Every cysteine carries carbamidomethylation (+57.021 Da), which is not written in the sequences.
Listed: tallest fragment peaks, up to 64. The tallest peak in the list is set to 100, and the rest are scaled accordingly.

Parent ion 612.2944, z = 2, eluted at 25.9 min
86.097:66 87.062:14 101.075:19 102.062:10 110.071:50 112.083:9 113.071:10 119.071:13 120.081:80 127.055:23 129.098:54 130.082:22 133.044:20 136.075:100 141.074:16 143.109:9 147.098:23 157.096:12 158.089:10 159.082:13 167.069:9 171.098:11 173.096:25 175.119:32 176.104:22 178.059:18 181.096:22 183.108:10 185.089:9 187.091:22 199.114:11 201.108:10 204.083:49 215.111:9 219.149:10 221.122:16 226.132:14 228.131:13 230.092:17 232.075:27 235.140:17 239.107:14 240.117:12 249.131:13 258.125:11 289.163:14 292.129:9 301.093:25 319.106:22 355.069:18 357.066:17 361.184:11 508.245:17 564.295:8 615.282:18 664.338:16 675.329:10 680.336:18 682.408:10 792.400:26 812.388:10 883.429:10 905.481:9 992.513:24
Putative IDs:
1. CASIQK[Formyl]FGER (0.45)
2. CASLQK[Formyl]FGER (0.45)
Neutral mass: 1222.574 Da
Identified fragments under the best match: F immonium (120.081) | L/I immonium (86.097) | y1 (175.119) | b2 (232.075) | y6 (792.400) | b3-H2O (301.093) | y8 (992.513) | b3 (319.106) | a1 (133.044) | y4 (508.245) | y5 (664.338) | y3 (361.184) | y7 (905.481)

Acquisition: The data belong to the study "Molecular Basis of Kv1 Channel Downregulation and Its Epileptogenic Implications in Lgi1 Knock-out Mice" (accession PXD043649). Organism(s): Mus musculus. Digestion of the proteins employed trypsin. Mass spectrometer: Q Exactive.